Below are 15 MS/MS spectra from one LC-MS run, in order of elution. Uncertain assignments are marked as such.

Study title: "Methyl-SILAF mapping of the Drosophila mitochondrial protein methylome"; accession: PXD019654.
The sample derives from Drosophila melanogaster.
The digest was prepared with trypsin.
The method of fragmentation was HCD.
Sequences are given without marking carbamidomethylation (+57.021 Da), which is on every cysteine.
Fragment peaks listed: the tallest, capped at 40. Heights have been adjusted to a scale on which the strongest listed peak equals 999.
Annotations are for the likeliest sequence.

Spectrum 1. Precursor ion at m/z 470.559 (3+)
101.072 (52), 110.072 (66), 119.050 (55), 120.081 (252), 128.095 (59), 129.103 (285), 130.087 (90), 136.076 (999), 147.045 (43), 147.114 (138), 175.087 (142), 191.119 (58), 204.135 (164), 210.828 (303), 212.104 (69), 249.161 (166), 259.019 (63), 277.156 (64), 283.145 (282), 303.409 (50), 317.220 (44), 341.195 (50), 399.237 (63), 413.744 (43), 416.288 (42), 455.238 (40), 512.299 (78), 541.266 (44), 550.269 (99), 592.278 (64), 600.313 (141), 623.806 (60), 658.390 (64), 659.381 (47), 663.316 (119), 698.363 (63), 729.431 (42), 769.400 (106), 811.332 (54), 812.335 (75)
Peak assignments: 110.07 imm. H | 120.08 imm. F | 129.10 y1-H2O | 130.09 y1-NH3 | 136.08 imm. Y | 147.11 y1 | 204.14 y2 | 283.15 a2 | 341.20 y3 | 455.24 y4 | 541.27 y10-H2O^2+ | 550.27 y10^2+ | 623.81 y11^2+ | 698.36 y6 | 769.40 y7
Shortlist: {"YFAGW[Oxidation]ADKNHGK": "favoured, 70%"}

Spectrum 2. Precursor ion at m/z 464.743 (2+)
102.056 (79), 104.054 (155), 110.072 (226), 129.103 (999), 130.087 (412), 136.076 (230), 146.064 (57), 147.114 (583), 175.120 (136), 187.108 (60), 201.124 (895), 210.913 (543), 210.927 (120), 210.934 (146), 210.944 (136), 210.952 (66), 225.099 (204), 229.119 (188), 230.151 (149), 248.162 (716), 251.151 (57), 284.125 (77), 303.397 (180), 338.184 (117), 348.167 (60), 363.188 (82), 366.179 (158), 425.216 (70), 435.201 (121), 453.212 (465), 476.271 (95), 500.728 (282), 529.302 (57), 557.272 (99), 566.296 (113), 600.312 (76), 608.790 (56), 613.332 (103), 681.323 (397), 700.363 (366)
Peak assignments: 110.07 imm. H | 129.10 y1-H2O | 130.09 y1-NH3 | 147.11 y1 | 201.12 a2 | 225.10 internal SH | 229.12 b2 | 230.15 y2-H2O | 248.16 y2 | 251.15 internal HI | 338.18 internal LSH | 363.19 y3 | 366.18 internal HID | 425.22 a4 | 435.20 b4-H2O | 453.21 b4 | 476.27 y4 | 566.30 b5 | 613.33 y5 | 681.32 b6 | 700.36 y6
Shortlist: {"DLSHIDTK": "secure, 99%"}
Share of listed intensity explained: 71%
Residues the ladder does not order: D1-L2

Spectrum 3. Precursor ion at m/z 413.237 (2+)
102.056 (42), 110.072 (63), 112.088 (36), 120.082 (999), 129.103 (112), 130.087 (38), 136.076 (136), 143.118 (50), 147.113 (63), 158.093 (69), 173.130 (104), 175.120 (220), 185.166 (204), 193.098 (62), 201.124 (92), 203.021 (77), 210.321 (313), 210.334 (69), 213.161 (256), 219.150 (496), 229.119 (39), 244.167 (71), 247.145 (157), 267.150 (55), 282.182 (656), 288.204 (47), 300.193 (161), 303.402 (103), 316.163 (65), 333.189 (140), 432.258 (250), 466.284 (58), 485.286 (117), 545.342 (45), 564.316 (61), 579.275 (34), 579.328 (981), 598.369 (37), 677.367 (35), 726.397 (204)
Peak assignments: 112.09 imm. R-NH3 | 120.08 imm. F | 158.09 y1-NH3 | 175.12 y1 | 219.15 a2 | 247.15 b2 | 316.16 y3-NH3 | 333.19 y3 | 432.26 y4 | 579.33 y5 | 726.40 y6
Shortlist: {"VFFVSAR": "secure, 99%"}
Share of listed intensity explained: 53%
Residues the ladder does not order: S5-A6

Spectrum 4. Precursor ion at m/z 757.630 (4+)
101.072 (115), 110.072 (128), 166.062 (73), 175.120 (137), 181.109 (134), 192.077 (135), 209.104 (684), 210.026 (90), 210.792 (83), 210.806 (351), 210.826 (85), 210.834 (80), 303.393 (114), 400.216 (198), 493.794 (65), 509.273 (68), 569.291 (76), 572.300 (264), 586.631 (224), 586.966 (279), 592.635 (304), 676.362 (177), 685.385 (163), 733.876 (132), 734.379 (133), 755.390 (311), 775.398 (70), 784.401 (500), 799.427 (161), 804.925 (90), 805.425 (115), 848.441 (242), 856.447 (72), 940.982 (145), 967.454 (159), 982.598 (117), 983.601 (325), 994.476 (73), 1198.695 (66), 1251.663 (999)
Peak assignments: 101.07 imm. Q | 175.12 y1 | 400.22 b7^2+ | 493.79 y9^2+ | 572.30 b5 | 685.39 b6 | 755.39 y14^2+ | 799.43 b7 | 804.93 y15^2+ | 805.43 y15^2+ iso1 | 848.44 y16^2+ | 856.45 b8 | 940.98 y18^2+
Shortlist: {"RACAILNGCQGQSVGSYTDSAGLEVVRR via the M+3 peak": "probable, 90%"}
Share of listed intensity explained: 27%
Residues the ladder does not order: R1-I5, C9-Q10, G11-Q12, G15-D19, S20-R27

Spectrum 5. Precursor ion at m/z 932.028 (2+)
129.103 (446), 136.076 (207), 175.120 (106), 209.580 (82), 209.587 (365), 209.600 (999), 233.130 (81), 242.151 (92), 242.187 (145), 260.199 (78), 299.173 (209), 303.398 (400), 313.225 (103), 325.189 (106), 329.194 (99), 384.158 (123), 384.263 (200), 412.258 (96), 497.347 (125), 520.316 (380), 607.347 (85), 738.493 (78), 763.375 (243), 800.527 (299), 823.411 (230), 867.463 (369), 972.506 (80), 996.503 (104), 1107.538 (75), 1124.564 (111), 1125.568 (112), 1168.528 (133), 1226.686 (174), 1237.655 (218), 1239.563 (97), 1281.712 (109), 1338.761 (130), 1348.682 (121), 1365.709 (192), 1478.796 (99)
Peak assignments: 129.10 y1-H2O | 136.08 imm. Y | 242.19 b2 | 260.20 y2 | 313.23 b3 | 384.26 b4 | 497.35 b5 | 520.32 y4 | 607.35 y5 | 738.49 b7 | 867.46 y7 | 996.50 y8 | 1107.54 y9-NH3 | 1124.56 y9 | 1125.57 y9 iso1 | 1237.66 y10 | 1348.68 y11-NH3 | 1365.71 y11 | 1478.80 y12
Shortlist: {"LKAAIQIQEPYSPYLK via the M+1 peak": "secure, 99%"}
Share of listed intensity explained: 43%
Residues the ladder does not order: L1-K2, P10-Y11, P13-Y14, L15-K16

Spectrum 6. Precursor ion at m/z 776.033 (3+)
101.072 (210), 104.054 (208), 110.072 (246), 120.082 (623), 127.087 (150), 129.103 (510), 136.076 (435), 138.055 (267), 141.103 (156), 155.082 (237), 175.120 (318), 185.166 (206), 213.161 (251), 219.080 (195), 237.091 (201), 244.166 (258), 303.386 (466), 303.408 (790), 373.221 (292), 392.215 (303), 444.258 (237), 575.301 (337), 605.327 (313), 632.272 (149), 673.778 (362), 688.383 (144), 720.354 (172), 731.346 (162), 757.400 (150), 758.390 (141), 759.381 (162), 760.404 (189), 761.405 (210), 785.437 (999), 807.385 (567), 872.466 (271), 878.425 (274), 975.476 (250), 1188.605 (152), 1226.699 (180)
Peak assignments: 101.07 imm. Q | 104.05 imm. M | 155.08 b2-CH4SO | 175.12 y1 | 219.08 b2 | 373.22 y3 | 444.26 y4 | 575.30 y5 | 632.27 b6 | 688.38 y6 | 731.35 b7 | 785.44 y7 | 872.47 y8 | 1188.61 y11
Shortlist: {"AM[Oxidation]DQGLVGMSMTNTSPLMAPTR via the M+1 peak": "secure, 99%"}
Share of listed intensity explained: 33%
Residues the ladder does not order: A1-M2, D3-L6, G8-M11, T12-T14, P20-T21

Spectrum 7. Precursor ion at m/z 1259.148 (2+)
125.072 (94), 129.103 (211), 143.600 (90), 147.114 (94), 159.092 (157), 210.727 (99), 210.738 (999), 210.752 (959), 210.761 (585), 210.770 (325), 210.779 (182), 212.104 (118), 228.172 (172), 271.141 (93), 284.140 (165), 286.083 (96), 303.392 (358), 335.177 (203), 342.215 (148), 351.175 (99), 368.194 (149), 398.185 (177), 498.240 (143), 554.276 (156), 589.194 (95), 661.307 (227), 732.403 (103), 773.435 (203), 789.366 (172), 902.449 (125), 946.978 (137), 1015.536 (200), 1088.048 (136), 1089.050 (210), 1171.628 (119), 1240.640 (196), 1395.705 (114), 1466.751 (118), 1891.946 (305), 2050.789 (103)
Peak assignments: 129.10 y1-H2O | 147.11 y1 | 159.09 imm. W | 228.17 b2 | 335.18 y3 | 342.22 b3 | 398.19 internal NPW | 498.24 y4 | 661.31 y5 | 789.37 y6 | 902.45 y7 | 1015.54 y8 | 1088.05 y19^2+ | 1171.63 y10 | 1240.64 b11-H2O | 1395.71 y12 | 1466.75 y13 | 1891.95 y17
Shortlist: {"VKNPWPNVDAHSGVLLQYYGMK via the M+1 peak": "secure, 99%"}
Share of listed intensity explained: 36%
Residues the ladder does not order: V1-K2, P4-W5, P6-D9, H11-S12, G13-V14, G20-M21

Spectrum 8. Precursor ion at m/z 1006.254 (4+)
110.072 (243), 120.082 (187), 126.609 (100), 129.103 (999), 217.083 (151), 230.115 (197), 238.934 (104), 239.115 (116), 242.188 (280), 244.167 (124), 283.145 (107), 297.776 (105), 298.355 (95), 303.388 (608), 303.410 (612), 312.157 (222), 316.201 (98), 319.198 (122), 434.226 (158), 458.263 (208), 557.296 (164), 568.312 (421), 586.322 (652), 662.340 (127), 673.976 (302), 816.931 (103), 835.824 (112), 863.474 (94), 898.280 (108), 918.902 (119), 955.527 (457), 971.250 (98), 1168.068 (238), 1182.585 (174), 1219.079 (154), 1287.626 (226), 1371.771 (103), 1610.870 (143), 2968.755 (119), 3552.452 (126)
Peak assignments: 110.07 imm. H | 120.08 imm. F | 129.10 y1-H2O | 217.08 b2 | 312.16 b3-H2O | 319.20 y3 | 434.23 y4 | 458.26 b4 | 568.31 b5-H2O | 586.32 b5 | 662.34 y6 | 1168.07 y21^2+
Shortlist: {"DTLKQPFVSTETVHTPAEGDFSNVRPINFEIDDATK via the M+3 peak": "uncertain, 40%", "DTLKQPFVSTETVHTPAEGDFSNVRPIN[Deamidated]FEIDDATK via the M+2 peak": "outside chance, 10%", "DTLKQPFVSTETVHTPAEGDFSN[Deamidated]VRPINFEIDDATK via the M+2 peak": "outside chance, 10%"}
Deamidation and a 13C precursor both add about 1 Da.

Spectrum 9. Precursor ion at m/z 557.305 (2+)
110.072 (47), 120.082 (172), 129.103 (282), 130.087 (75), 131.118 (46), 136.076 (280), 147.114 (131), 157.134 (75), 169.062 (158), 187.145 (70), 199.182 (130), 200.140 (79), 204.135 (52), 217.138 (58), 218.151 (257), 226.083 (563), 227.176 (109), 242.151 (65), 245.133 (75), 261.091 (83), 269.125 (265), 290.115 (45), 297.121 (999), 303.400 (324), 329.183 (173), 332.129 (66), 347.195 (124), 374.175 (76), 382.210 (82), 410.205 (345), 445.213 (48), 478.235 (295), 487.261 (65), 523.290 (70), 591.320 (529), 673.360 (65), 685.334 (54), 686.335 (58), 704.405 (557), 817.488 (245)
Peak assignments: 129.10 y1-H2O | 130.09 y1-NH3 | 147.11 y1 | 169.06 b2 | 199.18 internal LL-CO | 200.14 y2-H2O | 217.14 internal LM-CO | 218.15 y2 | 226.08 b3 | 227.18 internal LL | 242.15 internal GAL | 245.13 internal LM | 261.09 internal ME | 269.13 a4 | 297.12 b4 | 329.18 y3-H2O | 332.13 internal MEA | 347.20 y3 | 374.18 internal LME | 382.21 a5 | 410.21 b5 | 445.21 internal LMEA | 478.24 y4 | 487.26 internal LLME | 523.29 b6 | 591.32 y5 | 704.41 y6 | 817.49 y7
Shortlist: {"AD[Dehydrated]GALLLMEAK": "probable, 90%"}
Share of listed intensity explained: 82%
Residues the ladder does not order: A1-D2

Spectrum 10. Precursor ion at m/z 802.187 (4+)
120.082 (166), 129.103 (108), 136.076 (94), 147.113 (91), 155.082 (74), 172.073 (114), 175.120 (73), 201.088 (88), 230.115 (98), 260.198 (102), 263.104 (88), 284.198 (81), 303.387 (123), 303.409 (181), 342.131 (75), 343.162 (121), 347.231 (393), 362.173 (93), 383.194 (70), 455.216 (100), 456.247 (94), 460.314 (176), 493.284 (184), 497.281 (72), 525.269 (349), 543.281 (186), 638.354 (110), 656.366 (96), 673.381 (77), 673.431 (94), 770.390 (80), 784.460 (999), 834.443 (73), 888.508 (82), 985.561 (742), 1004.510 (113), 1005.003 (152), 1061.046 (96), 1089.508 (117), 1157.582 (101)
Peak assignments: 129.10 y1-H2O | 147.11 y1 | 172.07 b2 | 260.20 y2 | 342.13 internal PDE | 383.19 internal PGVE | 455.22 internal PDEL | 493.28 y9^2+ | 888.51 y8 | 985.56 y9 | 1004.51 b19^2+ | 1005.00 b19^2+ iso1 | 1061.05 b20^2+ | 1157.58 b12-H2O
Shortlist: {"GNLGQPTSVSHPHLIQPDELVPGVELTEIK via the M+1 peak": "uncertain, 55%"}

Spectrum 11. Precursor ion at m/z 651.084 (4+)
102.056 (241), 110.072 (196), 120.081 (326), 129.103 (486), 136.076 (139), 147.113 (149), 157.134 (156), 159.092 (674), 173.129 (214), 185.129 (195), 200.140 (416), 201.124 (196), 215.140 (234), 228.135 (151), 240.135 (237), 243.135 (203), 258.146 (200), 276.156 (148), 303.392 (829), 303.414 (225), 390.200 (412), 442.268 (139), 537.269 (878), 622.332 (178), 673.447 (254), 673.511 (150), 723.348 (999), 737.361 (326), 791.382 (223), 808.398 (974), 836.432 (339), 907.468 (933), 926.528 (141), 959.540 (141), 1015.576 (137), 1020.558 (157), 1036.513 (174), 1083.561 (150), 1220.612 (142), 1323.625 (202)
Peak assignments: 102.06 imm. E | 110.07 imm. H | 120.08 imm. F | 129.10 y1-H2O | 147.11 y1 | 157.13 internal IA-CO | 159.09 imm. W | 185.13 internal IA | 200.14 a2 | 215.14 internal EI-CO | 228.14 b2 | 243.14 internal EI | 258.15 y2-H2O | 276.16 y2 | 390.20 y3 | 442.27 internal KEIA | 537.27 y4 | 622.33 b6 | 723.35 y5 | 737.36 b7 | 808.40 b8 | 836.43 y6 | 907.47 b9 | 1020.56 y8 | 1036.51 b10 | 1323.63 b13
Shortlist: {"NIIHGSDAVESAEKEIALWFNEK via the M+1 peak": "secure, 99%"}
Share of listed intensity explained: 75%
Residues the ladder does not order: N1-I2, I3-S6, S11-E13, K14-E15, I16-A17

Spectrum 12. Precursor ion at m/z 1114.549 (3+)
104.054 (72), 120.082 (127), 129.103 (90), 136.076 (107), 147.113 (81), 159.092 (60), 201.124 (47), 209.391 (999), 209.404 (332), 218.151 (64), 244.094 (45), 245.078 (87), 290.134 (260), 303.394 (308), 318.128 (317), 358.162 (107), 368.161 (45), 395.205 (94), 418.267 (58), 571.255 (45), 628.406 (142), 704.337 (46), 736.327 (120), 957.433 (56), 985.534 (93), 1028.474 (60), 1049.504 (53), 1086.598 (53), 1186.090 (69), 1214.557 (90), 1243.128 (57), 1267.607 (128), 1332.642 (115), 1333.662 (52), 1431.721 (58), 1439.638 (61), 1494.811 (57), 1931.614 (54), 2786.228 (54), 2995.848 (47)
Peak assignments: 104.05 imm. M | 129.10 y1-H2O | 136.08 imm. Y | 147.11 y1 | 201.12 y2-NH3 | 218.15 y2 | 245.08 b2 | 358.16 b3 | 418.27 y4 | 628.41 y6 | 985.53 y9 | 1332.64 y12 | 1431.72 y13
Shortlist: {"EDLVTYNPDDIYIVGAMVDTMNNEPLSLAK via the M+1 peak": "favoured, 80%", "EDLVTYN[Deamidated]PDDIYIVGAMVDTMNNEPLSLAK": "outside chance, 10%"}
Deamidation and a 13C precursor both add about 1 Da.

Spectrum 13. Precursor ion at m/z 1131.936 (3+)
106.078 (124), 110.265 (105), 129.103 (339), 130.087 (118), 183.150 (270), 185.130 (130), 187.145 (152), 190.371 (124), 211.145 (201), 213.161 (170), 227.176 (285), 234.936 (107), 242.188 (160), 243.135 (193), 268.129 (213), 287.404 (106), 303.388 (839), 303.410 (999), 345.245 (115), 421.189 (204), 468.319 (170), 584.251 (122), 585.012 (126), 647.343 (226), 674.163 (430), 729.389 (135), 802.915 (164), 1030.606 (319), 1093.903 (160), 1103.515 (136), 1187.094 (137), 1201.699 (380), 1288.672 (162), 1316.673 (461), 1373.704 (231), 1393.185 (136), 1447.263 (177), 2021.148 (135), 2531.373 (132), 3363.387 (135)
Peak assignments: 129.10 y1-H2O | 130.09 y1-NH3 | 183.15 a2 | 211.15 b2 | 421.19 y3 | 584.25 y4 | 647.34 b6 | 1316.67 y23^2+
Shortlist: {"LPSTTFIGGDEASLPLKEILNRLENVYCNK via the M+2 peak": "uncertain, 50%"}

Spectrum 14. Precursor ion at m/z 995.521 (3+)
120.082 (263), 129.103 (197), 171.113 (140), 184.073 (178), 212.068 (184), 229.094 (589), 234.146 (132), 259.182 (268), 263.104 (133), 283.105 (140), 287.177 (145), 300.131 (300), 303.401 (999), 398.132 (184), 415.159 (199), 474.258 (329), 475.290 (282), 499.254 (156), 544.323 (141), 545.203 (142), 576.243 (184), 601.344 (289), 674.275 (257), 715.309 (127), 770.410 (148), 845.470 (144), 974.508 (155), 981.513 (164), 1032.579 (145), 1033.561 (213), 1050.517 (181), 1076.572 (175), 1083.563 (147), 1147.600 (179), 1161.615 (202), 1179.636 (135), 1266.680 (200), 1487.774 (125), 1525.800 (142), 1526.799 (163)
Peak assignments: 120.08 imm. F | 129.10 y1-H2O | 212.07 b2-NH3 | 229.09 b2 | 234.15 y2 | 283.11 b3-NH3 | 300.13 b3 | 398.13 b4-NH3 | 415.16 b4 | 475.29 y4 | 545.20 b5-NH3 | 715.31 b7-NH3 | 1050.52 y9 | 1076.57 y19^2+ | 1161.62 y21^2+ | 1525.80 y13 | 1526.80 y13 iso1
Shortlist: {"NNADFVAVSPLETVSFLKDMDTILQSK via the M+2 peak": "probable, 90%"}
Share of listed intensity explained: 42%
Residues the ladder does not order: F5-V6, A7-V8, S9-V14, S15-K18, D19-I23, L24-Q25, S26-K27

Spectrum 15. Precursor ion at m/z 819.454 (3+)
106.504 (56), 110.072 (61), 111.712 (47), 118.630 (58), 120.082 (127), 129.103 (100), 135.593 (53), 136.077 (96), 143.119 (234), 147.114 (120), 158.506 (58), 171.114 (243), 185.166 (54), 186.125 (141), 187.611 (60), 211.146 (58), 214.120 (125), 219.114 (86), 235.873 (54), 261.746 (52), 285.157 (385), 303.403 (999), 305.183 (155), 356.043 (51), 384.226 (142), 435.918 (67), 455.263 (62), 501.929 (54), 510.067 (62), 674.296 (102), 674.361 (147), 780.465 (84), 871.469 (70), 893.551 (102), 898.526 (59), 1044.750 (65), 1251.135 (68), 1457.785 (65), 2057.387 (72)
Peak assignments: 120.08 imm. F | 129.10 y1-H2O | 143.12 a2 | 147.11 y1 | 171.11 b2 | 285.16 b3 | 305.18 y3 | 384.23 b4 | 455.26 b5 | 780.47 y7 | 893.55 y8
Shortlist: {"AVNVAFIGLNSFDDVLKTFVSAK via the M+1 peak": "probable, 85%"}
Share of listed intensity explained: 37%
Residues the ladder does not order: A1-V2, F6-V15, K17-V20, S21-A22